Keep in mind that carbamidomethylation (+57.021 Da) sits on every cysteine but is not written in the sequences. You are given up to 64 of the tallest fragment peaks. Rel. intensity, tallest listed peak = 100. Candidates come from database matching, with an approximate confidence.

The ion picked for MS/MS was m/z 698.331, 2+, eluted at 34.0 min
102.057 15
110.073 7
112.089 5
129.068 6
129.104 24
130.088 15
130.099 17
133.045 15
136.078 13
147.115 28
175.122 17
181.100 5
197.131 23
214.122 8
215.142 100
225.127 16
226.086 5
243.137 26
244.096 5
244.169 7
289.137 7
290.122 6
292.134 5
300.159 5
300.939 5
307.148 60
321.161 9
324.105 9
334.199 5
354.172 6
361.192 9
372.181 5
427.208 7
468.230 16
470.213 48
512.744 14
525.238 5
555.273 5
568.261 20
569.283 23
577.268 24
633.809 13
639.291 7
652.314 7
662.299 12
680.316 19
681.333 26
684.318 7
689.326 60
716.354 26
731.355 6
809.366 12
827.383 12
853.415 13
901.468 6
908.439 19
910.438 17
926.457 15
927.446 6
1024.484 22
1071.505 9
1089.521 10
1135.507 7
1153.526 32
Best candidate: EIENGHFVYCK
ID confidence: very strong
PTMs: only the fixed ones | Explained intensity: 77% | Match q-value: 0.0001 | Stretches of unproven order: none
Annotated peaks: a_1 (102.057) | H immonium (110.073) | y_1-H2O (129.104) | y_1-NH3 (130.088) | C(cam) immonium (133.045) | Y immonium (136.078) | y_1 (147.115) | a_2 (215.142) | b_2-H2O (225.127) | int. EN-H2O (226.086) | b_2 (243.137) | int. EN (244.096) | y_2-H2O (289.137) | y_2-NH3 (290.122) | y_2 (307.148) | int. YC (324.105) | b_3-H2O (354.172) | b_3 (372.181) | y_6++ (427.208) | y_3 (470.213) | y_8++ (512.744) | b_5-H2O (525.238) | y_9-H2O++ (568.261) | y_4 (569.283) | y_9++ (577.268) | y_10++ (633.809) | b_6-H2O (662.299) | p-H2O++ (689.326) | y_5 (716.354) | b_7-H2O (809.366) | b_7 (827.383) | y_6 (853.415) | b_8-H2O (908.439) | y_7 (910.438) | b_8 (926.457) | y_8 (1024.484) | b_9-H2O (1071.505) | b_9 (1089.521) | y_9-H2O (1135.507) | y_9 (1153.526)

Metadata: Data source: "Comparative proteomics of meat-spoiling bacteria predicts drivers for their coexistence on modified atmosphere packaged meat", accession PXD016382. Conditions of this sample: material: bacterial cells; medium: meat simulation medium; time: exponential growth phase. Protein digestion was performed with trypsin. Instrument: Q Exactive HF-X (fragmentation by HCD).